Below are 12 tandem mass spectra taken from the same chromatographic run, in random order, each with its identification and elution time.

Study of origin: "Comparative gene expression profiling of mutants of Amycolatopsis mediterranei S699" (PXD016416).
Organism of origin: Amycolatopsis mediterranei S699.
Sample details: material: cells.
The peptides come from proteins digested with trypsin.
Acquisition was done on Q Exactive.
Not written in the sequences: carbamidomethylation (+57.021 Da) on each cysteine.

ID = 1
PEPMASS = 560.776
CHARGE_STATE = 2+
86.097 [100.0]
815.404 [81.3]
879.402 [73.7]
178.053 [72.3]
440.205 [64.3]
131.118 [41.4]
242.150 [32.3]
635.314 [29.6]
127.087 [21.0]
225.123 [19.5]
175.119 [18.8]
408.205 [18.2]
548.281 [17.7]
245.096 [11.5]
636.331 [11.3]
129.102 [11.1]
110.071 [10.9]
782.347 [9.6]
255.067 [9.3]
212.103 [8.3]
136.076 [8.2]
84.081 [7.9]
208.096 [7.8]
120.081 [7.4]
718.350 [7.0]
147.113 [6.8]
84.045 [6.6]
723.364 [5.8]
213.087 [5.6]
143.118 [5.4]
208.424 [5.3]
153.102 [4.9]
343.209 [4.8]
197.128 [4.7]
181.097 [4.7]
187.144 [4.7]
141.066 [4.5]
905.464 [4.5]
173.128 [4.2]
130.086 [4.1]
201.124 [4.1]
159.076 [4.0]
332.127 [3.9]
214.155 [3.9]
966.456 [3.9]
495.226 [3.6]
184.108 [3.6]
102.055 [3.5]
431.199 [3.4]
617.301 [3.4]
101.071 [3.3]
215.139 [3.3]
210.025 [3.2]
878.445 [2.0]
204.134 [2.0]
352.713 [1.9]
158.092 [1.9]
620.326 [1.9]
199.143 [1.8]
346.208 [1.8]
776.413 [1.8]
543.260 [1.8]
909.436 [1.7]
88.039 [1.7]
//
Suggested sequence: LQPM(ox)SPFER, almost certain
Explained peaks:
  84.045 imm(E-H2O)
  86.097 imm(L/I)
  101.071 imm(Q)
  102.055 imm(E)
  120.081 imm(F)
  158.092 y1-NH3
  175.119 y1
  214.155 a2
  225.123 b2-NH3
  242.150 b2
  245.096 internal PM(ox)
  332.127 internal PM(ox)S
  408.205 y7-CH4SO^2+
  431.199 y7-H2O^2+
  440.205 y7^2+
  495.226 y8-H2O^2+
  548.281 y4
  617.301 y5-H2O
  635.314 y5
  718.350 y6-CH4SO
  782.347 y6
  815.404 y7-CH4SO
  879.402 y7
Recorded at 33.9 min

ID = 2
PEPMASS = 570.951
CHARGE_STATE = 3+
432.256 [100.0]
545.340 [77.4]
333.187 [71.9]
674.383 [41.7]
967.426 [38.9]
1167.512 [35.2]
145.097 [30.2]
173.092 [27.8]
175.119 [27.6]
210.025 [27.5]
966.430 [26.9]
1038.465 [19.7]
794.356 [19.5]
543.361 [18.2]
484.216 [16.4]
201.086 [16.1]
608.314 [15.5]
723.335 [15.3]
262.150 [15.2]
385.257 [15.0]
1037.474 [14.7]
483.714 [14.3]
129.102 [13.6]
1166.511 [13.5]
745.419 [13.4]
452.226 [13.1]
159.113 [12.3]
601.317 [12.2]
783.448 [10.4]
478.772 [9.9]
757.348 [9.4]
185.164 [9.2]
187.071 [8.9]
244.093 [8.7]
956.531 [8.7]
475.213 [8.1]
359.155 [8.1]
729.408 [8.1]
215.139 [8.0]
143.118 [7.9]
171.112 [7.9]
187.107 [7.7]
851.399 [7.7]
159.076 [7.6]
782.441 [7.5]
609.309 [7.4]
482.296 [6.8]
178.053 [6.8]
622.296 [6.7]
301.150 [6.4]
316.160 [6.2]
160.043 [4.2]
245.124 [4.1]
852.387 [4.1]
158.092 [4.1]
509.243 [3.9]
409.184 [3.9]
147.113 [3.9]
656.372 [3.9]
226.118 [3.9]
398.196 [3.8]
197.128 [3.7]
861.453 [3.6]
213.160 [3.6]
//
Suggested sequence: TAAAHGVDAGDAELVASR, almost certain
Explained peaks:
  143.118 internal VA-CO
  145.097 a2
  158.092 y1-NH3
  159.076 internal AS
  171.112 internal VA
  173.092 b2
  175.119 y1
  185.164 internal LV-CO
  187.071 internal DA
  201.086 internal AE
  213.160 internal LV
  226.118 b3-H2O
  244.093 internal DAG
  245.124 y2-NH3
  262.150 y2
  316.160 y3-NH3
  333.187 y3
  409.184 internal HGVD
  432.256 y4
  452.226 b5
  483.714 b11^2+
  484.216 b11^2+ isotope
  509.243 b6
  545.340 y5
  608.314 b7
  656.372 y6-H2O
  674.383 y6
  723.335 b8
  745.419 y7
  851.399 b10
  966.430 b11
  1037.474 b12
  1166.511 b13
Recorded at 38.7 min

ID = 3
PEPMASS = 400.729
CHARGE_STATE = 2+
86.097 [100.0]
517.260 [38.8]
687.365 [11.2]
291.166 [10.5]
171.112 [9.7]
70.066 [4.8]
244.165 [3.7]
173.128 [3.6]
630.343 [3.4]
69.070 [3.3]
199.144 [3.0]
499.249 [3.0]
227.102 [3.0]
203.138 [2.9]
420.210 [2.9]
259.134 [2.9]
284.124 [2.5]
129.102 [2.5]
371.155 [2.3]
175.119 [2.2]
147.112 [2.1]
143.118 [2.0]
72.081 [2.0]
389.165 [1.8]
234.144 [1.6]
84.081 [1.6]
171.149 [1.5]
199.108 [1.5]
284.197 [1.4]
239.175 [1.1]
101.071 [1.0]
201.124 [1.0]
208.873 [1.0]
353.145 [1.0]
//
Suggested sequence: IGLPEGSK, almost certain
Explained peaks:
  70.066 imm(P)
  84.081 imm(K-NH3)
  86.097 imm(L/I)
  129.102 y1-H2O
  143.118 a2
  147.112 y1
  171.112 b2
  199.108 internal PE-CO
  227.102 internal PE
  234.144 y2
  259.134 y5^2+
  284.124 internal PEG
  284.197 b3
  291.166 y3
  371.155 internal PEGS
  420.210 y4
  499.249 y5-H2O
  517.260 y5
  630.343 y6
  687.365 y7
Recorded at 34.9 min

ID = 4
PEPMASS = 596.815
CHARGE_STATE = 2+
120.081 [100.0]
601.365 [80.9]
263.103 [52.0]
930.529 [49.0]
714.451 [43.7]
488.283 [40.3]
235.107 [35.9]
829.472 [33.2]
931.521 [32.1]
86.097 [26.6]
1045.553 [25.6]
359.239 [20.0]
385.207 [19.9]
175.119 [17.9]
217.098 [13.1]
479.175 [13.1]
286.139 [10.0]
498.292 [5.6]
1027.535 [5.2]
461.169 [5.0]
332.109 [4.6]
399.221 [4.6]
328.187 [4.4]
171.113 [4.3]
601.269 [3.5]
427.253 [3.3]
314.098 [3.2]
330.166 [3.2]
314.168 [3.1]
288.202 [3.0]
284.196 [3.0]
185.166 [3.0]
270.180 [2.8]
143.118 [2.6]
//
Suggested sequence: FDTDILEALR, almost certain
Explained peaks:
  86.097 imm(L/I)
  120.081 imm(F)
  175.119 y1
  235.107 a2
  263.103 b2
  288.202 y2
  314.098 internal DTD-H2O
  314.168 internal LEA
  330.166 internal TDI
  332.109 internal DTD
  359.239 y3
  427.253 internal ILEA
  461.169 b4-H2O
  479.175 b4
  488.283 y4
  601.365 y5
  714.451 y6
  829.472 y7
  930.529 y8
  1027.535 y9-H2O
  1045.553 y9
Recorded at 52.2 min

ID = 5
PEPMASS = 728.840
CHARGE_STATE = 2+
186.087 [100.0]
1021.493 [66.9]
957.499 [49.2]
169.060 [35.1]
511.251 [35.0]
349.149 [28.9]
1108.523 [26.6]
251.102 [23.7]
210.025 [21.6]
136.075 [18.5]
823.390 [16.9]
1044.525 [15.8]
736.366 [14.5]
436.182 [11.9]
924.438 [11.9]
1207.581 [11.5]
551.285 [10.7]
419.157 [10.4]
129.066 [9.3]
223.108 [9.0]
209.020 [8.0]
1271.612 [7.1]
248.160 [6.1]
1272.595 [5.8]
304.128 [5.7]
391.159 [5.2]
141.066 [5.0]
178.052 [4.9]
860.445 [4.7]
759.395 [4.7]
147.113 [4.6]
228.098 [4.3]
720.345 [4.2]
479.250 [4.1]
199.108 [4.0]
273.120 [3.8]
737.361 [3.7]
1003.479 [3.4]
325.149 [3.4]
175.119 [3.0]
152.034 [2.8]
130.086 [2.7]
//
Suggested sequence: GQYSPTSGQGM(ox)VTK, almost certain
Explained peaks:
  130.086 y1-NH3
  136.075 imm(Y)
  147.113 y1
  169.060 b2-NH3
  186.087 b2
  199.108 internal PT
  223.108 internal YS-CO
  248.160 y2
  251.102 internal YS
  273.120 internal SGQ
  349.149 b3
  419.157 b4-NH3
  436.182 b4
  479.250 y10-CH4SO^2+
  511.251 y10^2+
  551.285 y5
  736.366 y7
  759.395 y8-CH4SO
  823.390 y8
  860.445 y9-CH4SO
  924.438 y9
  957.499 y10-CH4SO
  1003.479 y10-H2O
  1021.493 y10
  1044.525 y11-CH4SO
  1108.523 y11
Recorded at 29.6 min

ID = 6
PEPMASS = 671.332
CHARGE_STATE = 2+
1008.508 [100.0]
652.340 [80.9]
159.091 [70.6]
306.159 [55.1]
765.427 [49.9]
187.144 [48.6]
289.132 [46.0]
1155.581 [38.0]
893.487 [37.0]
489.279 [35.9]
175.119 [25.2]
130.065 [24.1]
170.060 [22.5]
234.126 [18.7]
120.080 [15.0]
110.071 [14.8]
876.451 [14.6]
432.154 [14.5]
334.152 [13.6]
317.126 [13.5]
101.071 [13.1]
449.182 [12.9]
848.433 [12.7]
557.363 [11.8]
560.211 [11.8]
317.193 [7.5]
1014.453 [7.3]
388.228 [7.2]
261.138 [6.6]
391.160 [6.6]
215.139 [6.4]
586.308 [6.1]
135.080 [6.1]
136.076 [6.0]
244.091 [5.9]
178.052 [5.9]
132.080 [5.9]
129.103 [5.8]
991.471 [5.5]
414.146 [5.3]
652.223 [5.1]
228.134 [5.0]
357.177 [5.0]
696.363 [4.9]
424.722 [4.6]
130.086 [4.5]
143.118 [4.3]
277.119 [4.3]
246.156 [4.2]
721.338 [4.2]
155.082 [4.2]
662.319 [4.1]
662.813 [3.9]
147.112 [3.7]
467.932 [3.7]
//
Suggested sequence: WFDQLYTAAAR, almost certain
Explained peaks:
  101.071 imm(Q)
  120.080 imm(F)
  136.076 imm(Y)
  159.091 imm(W)
  175.119 y1
  244.091 internal DQ
  246.156 y2
  306.159 a2
  317.193 y3
  334.152 b2
  357.177 internal DQL
  388.228 y4
  391.160 internal FDQ
  449.182 b3
  489.279 y5
  560.211 b4-NH3
  652.340 y6
  662.319 precursor-H2O^2+
  662.813 precursor-NH3^2+
  765.427 y7
  876.451 y8-NH3
  893.487 y8
  991.471 y9-NH3
  1008.508 y9
  1155.581 y10
Recorded at 47.3 min

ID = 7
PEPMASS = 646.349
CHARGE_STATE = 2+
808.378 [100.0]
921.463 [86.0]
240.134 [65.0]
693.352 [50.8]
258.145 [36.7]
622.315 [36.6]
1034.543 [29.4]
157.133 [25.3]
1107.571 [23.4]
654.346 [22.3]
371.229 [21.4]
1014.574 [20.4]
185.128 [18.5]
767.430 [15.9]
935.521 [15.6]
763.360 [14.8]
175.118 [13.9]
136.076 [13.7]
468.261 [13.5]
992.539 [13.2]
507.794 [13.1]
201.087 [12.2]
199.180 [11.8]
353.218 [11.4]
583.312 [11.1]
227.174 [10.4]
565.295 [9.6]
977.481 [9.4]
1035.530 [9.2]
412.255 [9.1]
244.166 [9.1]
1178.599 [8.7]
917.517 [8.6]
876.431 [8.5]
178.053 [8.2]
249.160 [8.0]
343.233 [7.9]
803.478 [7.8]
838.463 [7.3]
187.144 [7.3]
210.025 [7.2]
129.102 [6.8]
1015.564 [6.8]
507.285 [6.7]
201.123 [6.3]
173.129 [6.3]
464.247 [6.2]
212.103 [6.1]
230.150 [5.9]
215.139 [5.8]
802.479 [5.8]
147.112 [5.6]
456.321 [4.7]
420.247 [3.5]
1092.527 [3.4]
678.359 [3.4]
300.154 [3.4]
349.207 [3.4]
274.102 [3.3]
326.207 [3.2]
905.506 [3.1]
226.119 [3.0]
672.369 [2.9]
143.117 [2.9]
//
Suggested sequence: LADGPALAYATTK, almost certain
Explained peaks:
  129.102 y1-H2O
  136.076 imm(Y)
  147.112 y1
  157.133 a2
  185.128 b2
  226.119 internal GPA
  230.150 y2-H2O
  300.154 b3
  349.207 y3
  353.218 internal PALA
  420.247 y4
  468.261 y9^2+
  565.295 y5-H2O
  583.312 y5
  654.346 y6
  767.430 y7
  838.463 y8
  917.517 y9-H2O
  935.521 y9
  992.539 y10
  1107.571 y11
  1178.599 y12
Likely interfering peptide: VTGFDTPYPPAK (2+, m/z 646.83): b2 201.123, b3 258.145, y4 412.255, y6 672.369, y10 1092.527
Recorded at 37.0 min

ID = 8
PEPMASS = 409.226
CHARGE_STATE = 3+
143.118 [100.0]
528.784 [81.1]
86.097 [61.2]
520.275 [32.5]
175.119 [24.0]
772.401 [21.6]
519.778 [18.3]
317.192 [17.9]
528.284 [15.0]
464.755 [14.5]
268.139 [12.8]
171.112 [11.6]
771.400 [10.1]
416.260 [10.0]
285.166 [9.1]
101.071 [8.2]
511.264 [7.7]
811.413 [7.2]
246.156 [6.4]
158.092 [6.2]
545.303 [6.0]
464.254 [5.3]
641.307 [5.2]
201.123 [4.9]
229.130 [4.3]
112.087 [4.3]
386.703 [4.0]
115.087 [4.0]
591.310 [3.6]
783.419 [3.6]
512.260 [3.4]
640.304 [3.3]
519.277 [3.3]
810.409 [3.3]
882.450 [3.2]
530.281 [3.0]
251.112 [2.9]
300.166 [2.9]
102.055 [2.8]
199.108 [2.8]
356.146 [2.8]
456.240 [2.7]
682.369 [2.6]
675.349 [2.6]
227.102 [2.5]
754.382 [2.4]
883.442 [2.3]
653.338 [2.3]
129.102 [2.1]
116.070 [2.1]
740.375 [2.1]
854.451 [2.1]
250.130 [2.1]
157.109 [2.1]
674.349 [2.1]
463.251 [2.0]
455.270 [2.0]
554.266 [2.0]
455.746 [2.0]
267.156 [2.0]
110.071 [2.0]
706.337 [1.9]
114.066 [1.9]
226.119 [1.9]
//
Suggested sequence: GLQRPEEVAAR, almost certain
Explained peaks:
  86.097 imm(L/I)
  101.071 imm(Q)
  102.055 imm(E)
  112.087 imm(R-NH3)
  143.118 a2
  157.109 y1-H2O
  158.092 y1-NH3
  171.112 b2
  175.119 y1
  199.108 internal PE-CO
  227.102 internal PE
  229.130 y2-NH3
  246.156 y2
  285.166 internal QR
  300.166 y3-NH3
  317.192 y3
  356.146 internal PEE
  416.260 y4
  455.270 b4
  464.254 y8^2+
  511.264 internal QRPE
  519.277 y9-H2O^2+
  528.284 y9^2+
  545.303 y5
  674.349 y6
  771.400 y7
  810.409 b7
Recorded at 26.4 min

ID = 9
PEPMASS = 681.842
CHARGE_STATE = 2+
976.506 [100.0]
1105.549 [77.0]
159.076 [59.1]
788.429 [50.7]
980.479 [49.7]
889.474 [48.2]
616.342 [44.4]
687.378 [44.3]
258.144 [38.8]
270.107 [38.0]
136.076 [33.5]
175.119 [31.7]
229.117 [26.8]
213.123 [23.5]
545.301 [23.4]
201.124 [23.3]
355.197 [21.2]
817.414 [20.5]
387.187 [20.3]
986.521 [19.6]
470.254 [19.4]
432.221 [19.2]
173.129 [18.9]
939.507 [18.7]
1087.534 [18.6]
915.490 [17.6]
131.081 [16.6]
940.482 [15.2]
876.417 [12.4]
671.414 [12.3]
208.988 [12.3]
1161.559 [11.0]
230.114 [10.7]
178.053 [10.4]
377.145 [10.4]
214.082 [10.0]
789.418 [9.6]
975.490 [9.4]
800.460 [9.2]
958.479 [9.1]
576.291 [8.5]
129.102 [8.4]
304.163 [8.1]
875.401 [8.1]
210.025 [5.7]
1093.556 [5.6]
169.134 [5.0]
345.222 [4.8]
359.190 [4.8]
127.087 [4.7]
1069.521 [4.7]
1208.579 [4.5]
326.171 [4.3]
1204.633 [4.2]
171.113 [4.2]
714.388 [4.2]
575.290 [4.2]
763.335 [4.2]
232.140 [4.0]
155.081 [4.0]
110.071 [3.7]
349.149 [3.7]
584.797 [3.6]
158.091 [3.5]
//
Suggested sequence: SAVESTTAALQER, highly likely
Explained peaks:
  131.081 a2
  158.091 y1-NH3
  159.076 b2
  171.113 internal AV
  175.119 y1
  201.124 internal VE-CO
  229.117 internal VE
  258.144 b3
  304.163 y2
  359.190 a4
  387.187 b4
  432.221 y3
  545.301 y4
  616.342 y5
  687.378 y6
  788.429 y7
  889.474 y8
  976.506 y9
  1087.534 y10-H2O
  1105.549 y10
Recorded at 32.2 min

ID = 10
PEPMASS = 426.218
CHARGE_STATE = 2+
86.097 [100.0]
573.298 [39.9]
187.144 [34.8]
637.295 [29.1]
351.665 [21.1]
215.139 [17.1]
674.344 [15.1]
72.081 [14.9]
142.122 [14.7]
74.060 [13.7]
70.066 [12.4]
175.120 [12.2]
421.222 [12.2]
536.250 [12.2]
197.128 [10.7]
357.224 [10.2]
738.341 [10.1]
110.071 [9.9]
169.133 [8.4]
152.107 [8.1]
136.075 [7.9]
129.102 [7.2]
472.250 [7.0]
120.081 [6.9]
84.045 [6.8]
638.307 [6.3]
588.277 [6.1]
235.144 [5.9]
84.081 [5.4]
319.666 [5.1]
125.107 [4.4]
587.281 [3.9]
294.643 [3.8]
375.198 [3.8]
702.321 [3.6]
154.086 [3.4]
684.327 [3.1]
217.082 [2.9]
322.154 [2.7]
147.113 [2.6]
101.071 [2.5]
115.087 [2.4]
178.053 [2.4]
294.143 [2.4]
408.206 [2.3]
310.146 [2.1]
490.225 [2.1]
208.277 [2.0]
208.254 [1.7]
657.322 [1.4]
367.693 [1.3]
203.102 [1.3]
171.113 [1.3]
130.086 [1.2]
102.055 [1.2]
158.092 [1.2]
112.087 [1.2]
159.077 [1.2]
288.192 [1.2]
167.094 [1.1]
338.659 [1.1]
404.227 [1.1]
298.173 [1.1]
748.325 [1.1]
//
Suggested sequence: LTTDVM(ox)R, almost certain
Explained peaks:
  72.081 imm(V)
  74.060 imm(T)
  86.097 imm(L/I)
  112.087 imm(R-NH3)
  158.092 y1-NH3
  175.120 y1
  187.144 a2
  197.128 b2-H2O
  203.102 internal TT
  215.139 b2
  217.082 internal TD
  288.192 a3
  298.173 b3-H2O
  310.146 y5-H2O^2+
  322.154 y2
  357.224 y3-CH4SO
  421.222 y3
  472.250 y4-CH4SO
  536.250 y4
  573.298 y5-CH4SO
  637.295 y5
  674.344 y6-CH4SO
  738.341 y6
Recorded at 24.2 min

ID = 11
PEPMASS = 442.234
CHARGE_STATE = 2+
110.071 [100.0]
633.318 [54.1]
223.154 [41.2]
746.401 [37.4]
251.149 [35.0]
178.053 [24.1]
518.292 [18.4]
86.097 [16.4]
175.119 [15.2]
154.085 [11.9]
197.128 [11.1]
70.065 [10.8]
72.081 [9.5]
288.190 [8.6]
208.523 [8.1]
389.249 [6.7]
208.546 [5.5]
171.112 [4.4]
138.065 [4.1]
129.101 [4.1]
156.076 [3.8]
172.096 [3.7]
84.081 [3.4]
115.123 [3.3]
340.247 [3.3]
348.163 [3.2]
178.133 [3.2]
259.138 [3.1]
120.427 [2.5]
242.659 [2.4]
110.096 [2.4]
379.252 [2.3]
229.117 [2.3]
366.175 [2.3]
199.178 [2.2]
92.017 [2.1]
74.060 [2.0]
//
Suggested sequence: HLDELTR, almost certain
Explained peaks:
  74.060 imm(T)
  86.097 imm(L/I)
  110.071 imm(H)
  175.119 y1
  223.154 a2
  229.117 internal LD
  251.149 b2
  259.138 y2-NH3
  348.163 b3-H2O
  366.175 b3
  389.249 y3
  518.292 y4
  633.318 y5
  746.401 y6
Recorded at 25.9 min

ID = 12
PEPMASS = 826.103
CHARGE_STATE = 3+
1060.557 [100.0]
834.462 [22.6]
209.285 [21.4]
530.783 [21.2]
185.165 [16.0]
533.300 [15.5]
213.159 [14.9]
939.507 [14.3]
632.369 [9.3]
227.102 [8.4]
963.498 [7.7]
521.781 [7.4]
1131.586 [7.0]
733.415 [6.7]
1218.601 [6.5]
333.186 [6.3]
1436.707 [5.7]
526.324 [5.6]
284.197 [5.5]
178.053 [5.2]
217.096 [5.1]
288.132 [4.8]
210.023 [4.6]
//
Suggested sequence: LVAELLDNATAFSAPETTVTVASR, almost certain
Explained peaks:
  185.165 a2
  213.159 b2
  227.102 internal PE
  284.197 b3
  333.186 y3
  521.781 y10-H2O^2+
  526.324 b5
  530.783 y10^2+
  533.300 y5
  632.369 y6
  733.415 y7
  834.462 y8
  939.507 b9
  963.498 y9
  1060.557 y10
  1131.586 y11
Recorded at 53.2 min